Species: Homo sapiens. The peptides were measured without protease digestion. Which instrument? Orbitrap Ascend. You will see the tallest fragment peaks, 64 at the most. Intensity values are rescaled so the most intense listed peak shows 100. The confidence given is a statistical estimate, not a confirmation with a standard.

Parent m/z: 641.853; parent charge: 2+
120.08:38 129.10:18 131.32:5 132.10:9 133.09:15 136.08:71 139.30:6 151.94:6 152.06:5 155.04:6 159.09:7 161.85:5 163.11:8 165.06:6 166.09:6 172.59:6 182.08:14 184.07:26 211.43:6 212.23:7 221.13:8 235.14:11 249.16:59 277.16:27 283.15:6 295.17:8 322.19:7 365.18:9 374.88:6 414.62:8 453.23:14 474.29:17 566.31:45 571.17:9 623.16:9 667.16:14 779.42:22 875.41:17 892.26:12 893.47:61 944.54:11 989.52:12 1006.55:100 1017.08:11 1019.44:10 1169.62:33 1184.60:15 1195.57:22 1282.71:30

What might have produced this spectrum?
IYLNNVIMRF - confident, 99%

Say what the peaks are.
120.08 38 Imm-F
129.10 18 ?
131.32 5 ?
132.10 9 ?
133.09 15 ?
136.08 71 Imm-Y
139.30 6 ?
151.94 6 ?
152.06 5 ?
155.04 6 ?
159.09 7 ?
161.85 5 ?
163.11 8 ?
165.06 6 ?
166.09 6 y1
172.59 6 ?
182.08 14 ?
184.07 26 ?
211.43 6 ?
212.23 7 ?
221.13 8 ?
235.14 11 ?
249.16 59 a2
277.16 27 b2
283.15 6 ?
295.17 8 ?
322.19 7 y2
365.18 9 ?
374.88 6 ?
414.62 8 ?
453.23 14 y3
474.29 17 ?
566.31 45 y4
571.17 9 ?
623.16 9 ?
667.16 14 ?
779.42 22 y6
875.41 17 ?
892.26 12 ?
893.47 61 y7
944.54 11 ?
989.52 12 y8-NH3
1006.55 100 y8
1017.08 11 ?
1019.44 10 ?
1169.62 33 y9
1184.60 15 ?
1195.57 22 ?
1282.71 30 ?

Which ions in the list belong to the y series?
y1, y2, y3, y4, y6, y7, y8 and y9.

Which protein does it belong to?
SLIT-ROBO Rho GTPase-activating protein 1 (SRGAP1, Q7Z6B7), residues 120 to 129.

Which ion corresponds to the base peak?
At m/z 1006.55: y8, corresponding to the last 8 residues (LNNVIMRF), charge 1+.